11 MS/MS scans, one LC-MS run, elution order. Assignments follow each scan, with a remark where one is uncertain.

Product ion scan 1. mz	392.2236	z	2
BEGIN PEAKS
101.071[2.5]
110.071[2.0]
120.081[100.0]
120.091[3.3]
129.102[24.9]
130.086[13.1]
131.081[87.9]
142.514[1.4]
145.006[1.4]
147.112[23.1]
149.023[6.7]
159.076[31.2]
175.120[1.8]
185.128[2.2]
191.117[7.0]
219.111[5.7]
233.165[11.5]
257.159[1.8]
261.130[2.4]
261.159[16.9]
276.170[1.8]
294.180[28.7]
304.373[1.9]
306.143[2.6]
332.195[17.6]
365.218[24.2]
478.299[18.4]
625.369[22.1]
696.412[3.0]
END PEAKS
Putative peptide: SAFLAFK
Assignment confidence: 0.99
Modified residues: none | Monoisotopic mass: 782.4327 Da | Bonds covered: 6 of 6 | Termini: one end was not made by the enzyme
Explained peaks: 147.112 y1 | 294.180 y2 | 365.218 y3 | 478.299 y4 | 625.369 y5 | 696.412 y6 | 159.076 b2 | 306.143 b3 | 129.102 y1-H2O | 130.086 y1-NH3 | 276.170 y2-H2O | 131.081 a2 | 185.128 internal-LA | 191.117 internal-AF-CO | 219.111 internal-AF | 233.165 internal-FL-CO | 261.159 internal-FL | 332.195 internal-AFL | 120.081 imm(F)

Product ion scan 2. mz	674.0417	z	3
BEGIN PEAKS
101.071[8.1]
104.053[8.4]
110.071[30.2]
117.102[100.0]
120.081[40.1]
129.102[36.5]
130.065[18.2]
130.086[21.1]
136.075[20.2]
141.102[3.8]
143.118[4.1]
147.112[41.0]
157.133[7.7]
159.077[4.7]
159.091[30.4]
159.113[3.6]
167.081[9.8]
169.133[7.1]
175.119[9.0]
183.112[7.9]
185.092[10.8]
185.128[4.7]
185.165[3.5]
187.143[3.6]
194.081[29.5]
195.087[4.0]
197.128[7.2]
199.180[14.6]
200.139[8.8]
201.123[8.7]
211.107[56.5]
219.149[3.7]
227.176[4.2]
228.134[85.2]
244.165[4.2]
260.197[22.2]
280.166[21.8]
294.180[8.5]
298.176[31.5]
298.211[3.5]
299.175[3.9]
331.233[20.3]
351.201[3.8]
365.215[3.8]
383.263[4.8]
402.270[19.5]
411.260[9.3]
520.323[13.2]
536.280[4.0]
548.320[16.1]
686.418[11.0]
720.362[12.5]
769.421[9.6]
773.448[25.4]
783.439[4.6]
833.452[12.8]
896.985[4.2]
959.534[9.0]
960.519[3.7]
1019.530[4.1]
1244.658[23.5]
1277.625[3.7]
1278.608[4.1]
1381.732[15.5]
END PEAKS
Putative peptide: VQPSLLHGDLWSGNIAALK isolated at M+1
Assignment confidence: 0.99
Modified residues: none | Monoisotopic mass: 2018.0949 Da | Bonds covered: 10 of 18
Explained peaks: 147.112 y1 | 260.197 y2 | 331.233 y3 | 402.270 y4 | 686.418 y7 | 773.448 y8 | 959.534 y9 | 1244.658 y12 | 960.519 y18²⁺ | 228.134 b2 | 129.102 y1-H2O | 130.086 y1-NH3 | 211.107 b2-NH3 | 200.139 a2 | 157.133 internal-IA-CO | 167.081 internal-PS-H2O | 183.112 internal-SL-H2O | 185.092 internal-PS | 185.128 internal-IA | 195.087 internal-HG | 199.180 internal-LL-CO | 201.123 internal-SL | 227.176 internal-LL | 280.166 internal-PSL-H2O | 298.176 internal-PSL | 411.260 internal-PSLL | 548.320 internal-PSLLH | 101.071 imm(Q) | 110.071 imm(H) | 159.091 imm(W)

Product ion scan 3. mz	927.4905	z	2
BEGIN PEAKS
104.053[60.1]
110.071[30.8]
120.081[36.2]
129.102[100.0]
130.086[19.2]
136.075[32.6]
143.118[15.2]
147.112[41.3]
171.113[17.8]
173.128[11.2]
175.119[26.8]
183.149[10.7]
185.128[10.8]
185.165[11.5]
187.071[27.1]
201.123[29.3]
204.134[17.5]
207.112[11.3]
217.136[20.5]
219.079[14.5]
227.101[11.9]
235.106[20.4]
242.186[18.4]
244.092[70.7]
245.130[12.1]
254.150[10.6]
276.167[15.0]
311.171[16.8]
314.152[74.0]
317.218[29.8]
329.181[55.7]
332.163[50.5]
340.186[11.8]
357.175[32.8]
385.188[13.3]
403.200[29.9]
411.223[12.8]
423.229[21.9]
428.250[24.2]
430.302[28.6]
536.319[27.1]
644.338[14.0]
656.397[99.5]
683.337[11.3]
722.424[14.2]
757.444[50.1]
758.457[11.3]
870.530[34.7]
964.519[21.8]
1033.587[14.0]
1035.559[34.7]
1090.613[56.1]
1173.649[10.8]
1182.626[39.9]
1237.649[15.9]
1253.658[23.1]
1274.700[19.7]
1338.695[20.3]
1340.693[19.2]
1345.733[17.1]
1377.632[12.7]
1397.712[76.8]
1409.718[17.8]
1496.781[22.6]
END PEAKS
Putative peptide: unassigned

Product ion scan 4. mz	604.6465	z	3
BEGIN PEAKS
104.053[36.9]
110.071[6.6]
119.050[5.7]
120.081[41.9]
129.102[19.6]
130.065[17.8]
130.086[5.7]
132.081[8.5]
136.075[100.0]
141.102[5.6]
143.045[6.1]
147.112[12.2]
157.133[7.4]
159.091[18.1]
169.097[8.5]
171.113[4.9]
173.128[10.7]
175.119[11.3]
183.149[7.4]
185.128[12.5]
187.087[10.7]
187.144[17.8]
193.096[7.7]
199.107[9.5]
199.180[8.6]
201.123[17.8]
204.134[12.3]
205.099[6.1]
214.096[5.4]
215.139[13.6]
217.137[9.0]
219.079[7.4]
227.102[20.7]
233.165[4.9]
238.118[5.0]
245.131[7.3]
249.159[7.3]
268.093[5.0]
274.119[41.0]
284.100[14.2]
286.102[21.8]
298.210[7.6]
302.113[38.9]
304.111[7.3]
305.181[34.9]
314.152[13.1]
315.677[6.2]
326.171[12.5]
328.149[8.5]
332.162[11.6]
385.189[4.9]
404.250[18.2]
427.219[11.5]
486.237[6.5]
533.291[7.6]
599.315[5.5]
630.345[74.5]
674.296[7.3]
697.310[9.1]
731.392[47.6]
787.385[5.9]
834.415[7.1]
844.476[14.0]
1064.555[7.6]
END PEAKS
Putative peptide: ISMLATMGYITPEVTGK
Assignment confidence: 0.75
Also possible: another sequence or form (0.25)
Explained peaks: 147.112 y1 | 204.134 y2 | 305.181 y3 | 404.250 y4 | 533.291 y5 | 630.345 y6 | 315.677 y6²⁺ | 731.392 y7 | 844.476 y8 | 1064.555 y10 | 201.123 b2 | 332.162 b3 | 129.102 y1-H2O | 130.086 y1-NH3 | 314.152 b3-H2O | 599.315 b6-H2O | 787.385 b8-H2O | 173.128 a2 | 157.133 internal-LA-CO | 171.113 internal-TP-CO | 185.128 internal-LA | 187.144 internal-IT-CO | 199.107 internal-TP | 215.139 internal-IT | 217.137 internal-ML-CO | 219.079 internal-SM | 227.102 internal-PE | 245.131 internal-ML | 326.171 internal-PEV | 328.149 internal-TPE | 427.219 internal-TPEV | 104.053 imm(M) | 136.075 imm(Y)

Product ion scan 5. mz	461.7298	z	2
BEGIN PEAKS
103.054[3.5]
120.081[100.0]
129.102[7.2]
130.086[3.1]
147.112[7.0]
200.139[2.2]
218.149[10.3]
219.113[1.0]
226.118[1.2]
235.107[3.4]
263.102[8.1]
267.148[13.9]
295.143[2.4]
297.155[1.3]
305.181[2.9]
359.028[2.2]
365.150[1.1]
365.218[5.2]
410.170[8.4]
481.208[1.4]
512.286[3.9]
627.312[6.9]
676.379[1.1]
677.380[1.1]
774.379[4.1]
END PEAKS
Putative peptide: FFDFFAK isolated at M+1
Assignment confidence: 0.99
Modified residues: none | Monoisotopic mass: 920.4432 Da | Bonds covered: 6 of 6
Explained peaks: 147.112 y1 | 218.149 y2 | 365.218 y3 | 512.286 y4 | 627.312 y5 | 774.379 y6 | 295.143 b2 | 410.170 b3 | 129.102 y1-H2O | 130.086 y1-NH3 | 200.139 y2-H2O | 267.148 a2 | 219.113 internal-FA | 235.107 internal-FD-CO | 263.102 internal-FD | 481.208 internal-DFFA | 120.081 imm(F)

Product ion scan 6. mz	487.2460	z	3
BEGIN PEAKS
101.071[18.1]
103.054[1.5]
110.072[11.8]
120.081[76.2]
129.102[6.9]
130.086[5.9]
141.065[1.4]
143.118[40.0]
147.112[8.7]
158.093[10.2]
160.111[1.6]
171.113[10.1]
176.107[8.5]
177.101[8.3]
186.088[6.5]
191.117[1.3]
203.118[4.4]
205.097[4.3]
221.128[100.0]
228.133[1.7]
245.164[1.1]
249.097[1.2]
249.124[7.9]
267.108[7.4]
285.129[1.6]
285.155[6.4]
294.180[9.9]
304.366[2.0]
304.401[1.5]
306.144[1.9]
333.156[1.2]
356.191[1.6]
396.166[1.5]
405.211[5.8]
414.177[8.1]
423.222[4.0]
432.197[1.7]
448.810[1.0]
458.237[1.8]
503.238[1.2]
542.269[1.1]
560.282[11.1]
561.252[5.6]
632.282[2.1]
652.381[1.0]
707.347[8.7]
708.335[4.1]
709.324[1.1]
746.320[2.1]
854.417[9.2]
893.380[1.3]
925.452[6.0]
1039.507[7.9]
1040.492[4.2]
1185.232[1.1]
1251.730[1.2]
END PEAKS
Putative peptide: TFGLNAFFHEFK isolated at M+2
Assignment confidence: 0.98
Modified residues: none | Monoisotopic mass: 1456.7139 Da | Bonds covered: 10 of 11
Explained peaks: 147.112 y1 | 294.180 y2 | 423.222 y3 | 560.282 y4 | 707.347 y5 | 854.417 y6 | 925.452 y7 | 1039.507 y8 | 249.124 b2 | 306.144 b3 | 129.102 y1-H2O | 130.086 y1-NH3 | 405.211 y3-H2O | 542.269 y4-H2O | 221.128 a2 | 143.118 internal-GL-CO | 158.093 internal-NA-CO | 171.113 internal-GL | 177.101 internal-FG-CO | 186.088 internal-NA | 205.097 internal-FG | 228.133 internal-LN | 249.097 internal-HE-H2O | 267.108 internal-HE | 285.155 internal-GLN | 333.156 internal-NAF | 356.191 internal-GLNA | 396.166 internal-FHE-H2O | 414.177 internal-FHE | 503.238 internal-AFFH | 110.072 imm(H) | 120.081 imm(F)

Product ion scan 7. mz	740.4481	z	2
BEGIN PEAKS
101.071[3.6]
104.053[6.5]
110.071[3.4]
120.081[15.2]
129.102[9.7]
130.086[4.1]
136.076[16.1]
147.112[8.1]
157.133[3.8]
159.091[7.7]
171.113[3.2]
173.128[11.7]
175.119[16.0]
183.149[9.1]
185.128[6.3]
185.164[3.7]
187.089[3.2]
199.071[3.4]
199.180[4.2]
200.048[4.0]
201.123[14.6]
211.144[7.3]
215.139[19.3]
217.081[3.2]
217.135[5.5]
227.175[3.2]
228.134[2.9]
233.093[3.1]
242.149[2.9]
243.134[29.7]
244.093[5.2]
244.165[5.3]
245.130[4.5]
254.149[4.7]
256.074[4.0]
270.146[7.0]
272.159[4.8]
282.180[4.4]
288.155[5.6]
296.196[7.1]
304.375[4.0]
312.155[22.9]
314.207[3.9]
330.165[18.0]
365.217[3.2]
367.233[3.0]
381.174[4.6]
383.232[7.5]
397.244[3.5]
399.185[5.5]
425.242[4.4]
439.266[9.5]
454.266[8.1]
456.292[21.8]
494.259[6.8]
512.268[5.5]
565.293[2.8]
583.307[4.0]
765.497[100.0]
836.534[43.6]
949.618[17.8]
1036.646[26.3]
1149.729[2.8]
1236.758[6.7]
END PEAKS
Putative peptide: LESLSLAPLVPLAR isolated at M+1
Assignment confidence: 0.99
Modified residues: none | Monoisotopic mass: 1477.8868 Da | Bonds covered: 8 of 13
Explained peaks: 175.119 y1 | 456.292 y4 | 765.497 y7 | 836.534 y8 | 949.618 y9 | 1036.646 y10 | 1149.729 y11 | 1236.758 y12 | 243.134 b2 | 330.165 b3 | 439.266 y4-NH3 | 312.155 b3-H2O | 425.242 b4-H2O | 512.268 b5-H2O | 215.139 a2 | 157.133 internal-LA-CO | 173.128 internal-SL-CO | 183.149 internal-PL-CO | 185.128 internal-LA | 199.071 internal-ES-H2O | 201.123 internal-SL | 211.144 internal-PL | 217.081 internal-ES | 254.149 internal-SLA-H2O | 270.146 internal-SLS-H2O | 272.159 internal-SLA | 282.180 internal-LAP | 288.155 internal-SLS | 296.196 internal-LSL-H2O | 314.207 internal-LSL

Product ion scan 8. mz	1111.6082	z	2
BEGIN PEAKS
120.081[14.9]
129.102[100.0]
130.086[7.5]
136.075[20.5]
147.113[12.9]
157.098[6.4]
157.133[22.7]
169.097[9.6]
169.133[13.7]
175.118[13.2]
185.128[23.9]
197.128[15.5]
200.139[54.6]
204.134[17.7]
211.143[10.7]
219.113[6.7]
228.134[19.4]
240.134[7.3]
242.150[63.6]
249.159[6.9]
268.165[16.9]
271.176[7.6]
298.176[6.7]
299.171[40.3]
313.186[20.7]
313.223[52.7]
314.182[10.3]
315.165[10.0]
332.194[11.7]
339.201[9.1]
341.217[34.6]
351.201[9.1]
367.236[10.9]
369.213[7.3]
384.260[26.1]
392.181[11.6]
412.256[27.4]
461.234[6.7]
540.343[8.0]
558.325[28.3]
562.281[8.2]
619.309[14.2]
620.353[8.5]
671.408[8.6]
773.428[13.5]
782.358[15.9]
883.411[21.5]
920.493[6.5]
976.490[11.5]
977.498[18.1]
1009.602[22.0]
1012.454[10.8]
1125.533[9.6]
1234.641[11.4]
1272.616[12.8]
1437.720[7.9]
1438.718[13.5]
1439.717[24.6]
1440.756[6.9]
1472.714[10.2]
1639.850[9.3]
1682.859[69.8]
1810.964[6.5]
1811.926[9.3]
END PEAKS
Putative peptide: AIGVAKPLSLFLETYGTEQGK
Assignment confidence: 0.99
Modified residues: none | Monoisotopic mass: 2221.1994 Da | Bonds covered: 17 of 20 | Termini: one end was not made by the enzyme
Explained peaks: 147.113 y1 | 204.134 y2 | 332.194 y3 | 461.234 y4 | 562.281 y5 | 619.309 y6 | 782.358 y7 | 883.411 y8 | 1012.454 y9 | 1125.533 y10 | 1272.616 y11 | 1472.714 y13 | 1682.859 y15 | 1810.964 y16 | 185.128 b2 | 242.150 b3 | 341.217 b4 | 412.256 b5 | 540.343 b6 | 129.102 y1-H2O | 130.086 y1-NH3 | 314.182 y3-H2O | 315.165 y3-NH3 | 157.133 a2 | 313.223 a4 | 384.260 a5 | 228.134 internal-GVA | 298.176 internal-PLS | 558.325 internal-PLSLF | 671.408 internal-PLSLFL | 120.081 imm(F) | 136.075 imm(Y)

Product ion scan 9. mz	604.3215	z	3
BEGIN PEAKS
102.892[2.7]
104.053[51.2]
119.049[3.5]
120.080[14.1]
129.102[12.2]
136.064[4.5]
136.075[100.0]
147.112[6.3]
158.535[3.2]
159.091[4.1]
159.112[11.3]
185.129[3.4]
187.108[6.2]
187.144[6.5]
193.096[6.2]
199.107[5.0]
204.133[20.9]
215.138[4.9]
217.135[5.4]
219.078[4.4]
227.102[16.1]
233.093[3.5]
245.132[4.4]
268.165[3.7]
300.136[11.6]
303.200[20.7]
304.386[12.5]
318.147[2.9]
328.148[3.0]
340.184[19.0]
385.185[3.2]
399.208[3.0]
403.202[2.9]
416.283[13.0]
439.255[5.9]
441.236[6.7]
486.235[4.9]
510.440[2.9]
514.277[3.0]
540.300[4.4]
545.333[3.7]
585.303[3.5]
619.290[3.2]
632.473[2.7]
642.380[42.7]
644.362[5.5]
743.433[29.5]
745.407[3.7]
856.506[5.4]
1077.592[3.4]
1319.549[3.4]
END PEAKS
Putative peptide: VSMLATMGYITPELVGK isolated at M+1
Assignment confidence: 0.99
Modified residues: none | Monoisotopic mass: 1808.9416 Da | Bonds covered: 10 of 16
Explained peaks: 147.112 y1 | 204.133 y2 | 303.200 y3 | 416.283 y4 | 545.333 y5 | 642.380 y6 | 743.433 y7 | 856.506 y8 | 187.108 b2 | 318.147 b3 | 129.102 y1-H2O | 300.136 b3-H2O | 585.303 b6-H2O | 159.112 a2 | 185.129 internal-LA | 187.144 internal-IT-CO | 199.107 internal-TP | 215.138 internal-IT | 217.135 internal-ML-CO | 219.078 internal-SM | 227.102 internal-PE | 233.093 internal-TM | 245.132 internal-ML | 328.148 internal-TPE | 340.184 internal-PEL | 403.202 internal-SMLA | 439.255 internal-PELV | 441.236 internal-ITPE | 104.053 imm(M) | 136.075 imm(Y)

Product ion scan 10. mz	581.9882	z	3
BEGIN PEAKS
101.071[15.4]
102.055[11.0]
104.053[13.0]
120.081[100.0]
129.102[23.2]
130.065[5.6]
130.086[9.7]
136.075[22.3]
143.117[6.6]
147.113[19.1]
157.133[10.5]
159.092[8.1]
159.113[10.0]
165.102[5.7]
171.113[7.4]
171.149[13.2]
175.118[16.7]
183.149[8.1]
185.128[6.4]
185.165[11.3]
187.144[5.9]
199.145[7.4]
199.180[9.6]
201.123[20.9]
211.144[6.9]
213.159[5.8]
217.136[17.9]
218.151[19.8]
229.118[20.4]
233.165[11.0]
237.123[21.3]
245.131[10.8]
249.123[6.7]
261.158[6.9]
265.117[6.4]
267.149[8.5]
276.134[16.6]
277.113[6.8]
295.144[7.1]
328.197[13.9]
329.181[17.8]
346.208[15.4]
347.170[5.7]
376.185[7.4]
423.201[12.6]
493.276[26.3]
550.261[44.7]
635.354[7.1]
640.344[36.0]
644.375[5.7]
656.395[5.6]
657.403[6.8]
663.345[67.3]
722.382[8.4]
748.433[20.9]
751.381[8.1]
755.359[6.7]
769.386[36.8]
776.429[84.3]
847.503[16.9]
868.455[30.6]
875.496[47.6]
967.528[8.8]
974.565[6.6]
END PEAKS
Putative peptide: TRYEILVVEFFQAK isolated at M+1
Assignment confidence: 0.99
Modified residues: none | Monoisotopic mass: 1741.9403 Da | Bonds covered: 10 of 13
Explained peaks: 147.113 y1 | 218.151 y2 | 346.208 y3 | 493.276 y4 | 640.344 y5 | 769.386 y6 | 868.455 y7 | 967.528 y8 | 550.261 b4 | 663.345 b5 | 776.429 b6 | 875.496 b7 | 974.565 b8 | 129.102 y1-H2O | 130.086 y1-NH3 | 201.123 y2-NH3 | 328.197 y3-H2O | 329.181 y3-NH3 | 751.381 y6-H2O | 635.354 a5 | 748.433 a6 | 847.503 a7 | 171.149 internal-VV-CO | 185.165 internal-LV-CO | 199.145 internal-VV | 213.159 internal-LV | 229.118 internal-VE | 267.149 internal-FF-CO | 276.134 internal-FQ | 295.144 internal-FF | 347.170 internal-FQA | 376.185 internal-VEF | 423.201 internal-FFQ | 101.071 imm(Q) | 102.055 imm(E) | 120.081 imm(F) | 136.075 imm(Y)

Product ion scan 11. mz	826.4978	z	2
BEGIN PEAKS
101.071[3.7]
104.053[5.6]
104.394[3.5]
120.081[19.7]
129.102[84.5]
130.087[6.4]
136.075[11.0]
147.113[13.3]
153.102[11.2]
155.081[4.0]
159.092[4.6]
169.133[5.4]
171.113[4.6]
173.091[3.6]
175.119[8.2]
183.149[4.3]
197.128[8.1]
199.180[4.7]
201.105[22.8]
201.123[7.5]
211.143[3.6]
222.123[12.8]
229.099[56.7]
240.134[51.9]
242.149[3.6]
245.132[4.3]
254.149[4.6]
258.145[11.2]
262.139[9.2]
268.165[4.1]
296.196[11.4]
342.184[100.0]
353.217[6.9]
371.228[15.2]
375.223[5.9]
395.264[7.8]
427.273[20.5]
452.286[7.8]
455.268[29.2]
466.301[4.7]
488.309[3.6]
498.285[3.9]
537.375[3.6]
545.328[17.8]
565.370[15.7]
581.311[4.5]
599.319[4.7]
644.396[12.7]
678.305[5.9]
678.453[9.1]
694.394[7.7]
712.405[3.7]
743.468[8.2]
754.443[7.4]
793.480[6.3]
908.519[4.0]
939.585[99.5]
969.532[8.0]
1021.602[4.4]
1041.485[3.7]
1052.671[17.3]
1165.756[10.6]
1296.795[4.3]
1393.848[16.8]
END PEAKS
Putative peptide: EKPMLIPVVVGLLDK isolated at M+1
Assignment confidence: 0.99
Modified residues: none | Monoisotopic mass: 1649.9790 Da | Bonds covered: 12 of 14
Explained peaks: 147.113 y1 | 262.139 y2 | 375.223 y3 | 488.309 y4 | 545.328 y5 | 644.396 y6 | 743.468 y7 | 939.585 y9 | 1052.671 y10 | 1165.756 y11 | 1296.795 y12 | 1393.848 y13 | 258.145 b2 | 599.319 b5 | 712.405 b6 | 908.519 b8 | 129.102 y1-H2O | 130.087 y1-NH3 | 240.134 b2-H2O | 581.311 b5-H2O | 694.394 b6-H2O | 296.196 internal-PVV | 342.184 internal-PML | 395.264 internal-PVVV | 452.286 internal-PVVVG | 455.268 internal-PMLI | 565.370 internal-PVVVGL | 104.053 imm(M)

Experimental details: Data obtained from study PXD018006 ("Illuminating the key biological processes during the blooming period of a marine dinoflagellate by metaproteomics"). Source species: Prorocentrum donghaiense. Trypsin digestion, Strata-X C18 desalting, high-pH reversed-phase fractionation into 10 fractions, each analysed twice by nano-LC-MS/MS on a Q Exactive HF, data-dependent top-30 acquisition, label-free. Conditions of this sample: material: cells (field phytoplankton); setting: coastal sea, dinoflagellate bloom area; extract: tryptic peptides, high-pH reversed-phase fraction. Protease used: trypsin. Run on Q Exactive HF, fragmented with HCD.